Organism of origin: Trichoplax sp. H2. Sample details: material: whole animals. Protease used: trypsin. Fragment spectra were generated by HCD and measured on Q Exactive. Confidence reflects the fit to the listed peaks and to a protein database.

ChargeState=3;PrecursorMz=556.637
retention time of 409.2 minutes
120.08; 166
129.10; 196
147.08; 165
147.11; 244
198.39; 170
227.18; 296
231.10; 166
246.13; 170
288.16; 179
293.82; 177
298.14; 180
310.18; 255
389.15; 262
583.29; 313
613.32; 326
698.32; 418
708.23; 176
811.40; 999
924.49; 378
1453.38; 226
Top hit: SSLLTELILDC[Carbamidomethyl]LYK (confidence 99%)
Modified residues: carbamidomethylation on C11
Theoretical neutral mass: 1666.8852 Da
Protein: HEAT repeat-containing protein 1 (TRIADDRAFT_58870, B3S3W5)
Stretches of unproven order: S1-L3, L4-L7, C11-L12
Interpreted peaks: 811.40 [y6], 698.32 [y5], 924.49 [y7], 613.32 [b6-H2O], 583.29 [y4], 227.18 [LL internal], 389.15 [LDC[Carbamidomethyl] internal], 310.18 [y2], 147.11 [y1], 129.10 [y1-H2O], 288.16 [b3], 231.10 [TE internal], 147.08 [a2]